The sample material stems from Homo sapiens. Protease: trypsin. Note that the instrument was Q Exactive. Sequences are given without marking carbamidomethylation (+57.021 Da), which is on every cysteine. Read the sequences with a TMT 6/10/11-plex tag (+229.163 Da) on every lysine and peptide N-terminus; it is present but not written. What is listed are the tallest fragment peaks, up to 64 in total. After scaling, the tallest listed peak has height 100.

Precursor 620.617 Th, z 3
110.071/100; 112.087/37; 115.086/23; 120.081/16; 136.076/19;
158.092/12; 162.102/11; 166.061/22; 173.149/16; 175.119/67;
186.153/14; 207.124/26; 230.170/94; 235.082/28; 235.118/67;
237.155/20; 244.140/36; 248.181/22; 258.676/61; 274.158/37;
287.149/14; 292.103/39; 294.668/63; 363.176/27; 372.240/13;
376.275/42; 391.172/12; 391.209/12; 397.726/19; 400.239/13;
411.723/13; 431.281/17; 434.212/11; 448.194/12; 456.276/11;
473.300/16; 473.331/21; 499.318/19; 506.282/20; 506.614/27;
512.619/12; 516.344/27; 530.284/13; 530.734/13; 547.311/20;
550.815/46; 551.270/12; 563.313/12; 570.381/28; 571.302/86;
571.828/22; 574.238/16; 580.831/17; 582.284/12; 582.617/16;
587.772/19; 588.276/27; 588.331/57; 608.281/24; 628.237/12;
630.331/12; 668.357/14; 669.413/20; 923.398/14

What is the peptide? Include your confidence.
SRDPHYDDFRS(ph)R (near certain, 99%)

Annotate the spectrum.
110.07 -> immonium H, 230.17 -> whole tag, 571.30 -> b3-NH3, 175.12 -> y1, 294.67 -> b3²⁺, 588.33 -> b3, 112.09 -> immonium R-NH3, 274.16 -> y4-H3PO4²⁺, 244.14 -> y2-H3PO4, 608.28 -> b8²⁺, 547.31 -> y4-H3PO4, 237.16 -> b2²⁺, 136.08 -> immonium Y, 587.77 -> y9-H3PO4²⁺, 473.30 -> b2, 120.08 -> immonium F, 668.36 -> b4-NH3, 411.72 -> b5²⁺, 400.24 -> y3-H3PO4, 628.24 -> int(PHYDD), 158.09 -> y1-NH3, 456.28 -> b2-NH3

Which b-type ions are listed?
b2, b3, b5 and b8.

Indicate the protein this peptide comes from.
Lipolysis-stimulated lipoprotein receptor (LSR, Q86X29), residues 546 to 557.